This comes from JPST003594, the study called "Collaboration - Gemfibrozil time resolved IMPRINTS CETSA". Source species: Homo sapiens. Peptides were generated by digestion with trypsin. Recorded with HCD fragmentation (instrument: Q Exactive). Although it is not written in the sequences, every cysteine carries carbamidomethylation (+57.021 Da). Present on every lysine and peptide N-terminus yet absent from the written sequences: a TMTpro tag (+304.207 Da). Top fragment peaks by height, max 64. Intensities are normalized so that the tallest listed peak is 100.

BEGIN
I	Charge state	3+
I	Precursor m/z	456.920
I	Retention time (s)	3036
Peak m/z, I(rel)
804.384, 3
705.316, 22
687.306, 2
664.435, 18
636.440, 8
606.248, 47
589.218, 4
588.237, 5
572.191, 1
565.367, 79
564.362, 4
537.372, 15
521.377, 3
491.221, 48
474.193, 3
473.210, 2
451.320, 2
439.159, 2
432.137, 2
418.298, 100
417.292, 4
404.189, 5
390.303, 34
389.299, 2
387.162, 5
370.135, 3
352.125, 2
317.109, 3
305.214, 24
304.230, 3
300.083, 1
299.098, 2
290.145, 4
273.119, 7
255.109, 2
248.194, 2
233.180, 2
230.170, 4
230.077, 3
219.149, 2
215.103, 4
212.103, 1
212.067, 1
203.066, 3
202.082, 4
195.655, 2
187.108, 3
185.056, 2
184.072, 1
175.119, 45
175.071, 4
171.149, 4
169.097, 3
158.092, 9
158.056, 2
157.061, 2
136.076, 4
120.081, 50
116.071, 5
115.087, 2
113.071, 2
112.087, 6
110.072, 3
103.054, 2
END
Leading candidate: IFVVDSNDR (99%)
Modified residues: only the fixed ones
Formula: C54[13C]7H98N14[15N]2O19
Monoisotopic mass: 1367.7370 Da
Share of listed intensity explained: 89%
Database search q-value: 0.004
Neutral mass: 1367.738 Da
Residues the ladder does not order: none
Fragment annotation:
418.30  b1
565.37  b2
120.08  imm. F
491.22  y4
606.25  y5
175.12  y1
390.30  a1
305.21  intact tag
705.32  y6
664.44  b3
537.37  a2
158.09  y1-NH3
636.44  a3
273.12  y2-NH3
112.09  imm. R-NH3
588.24  y5-H2O
404.19  y3
387.16  y3-NH3
175.07  internal DS-CO
215.10  internal VD
589.22  y5-NH3
202.08  internal SN
290.15  y2
203.07  internal DS
187.11  internal VD-CO
474.19  y4-NH3
230.08  internal ND
804.38  y7
317.11  internal DSN
473.21  y4-H2O
687.31  y6-H2O
299.10  internal DSN-H2O
185.06  internal DS-H2O
432.14  internal DSND
184.07  internal SN-H2O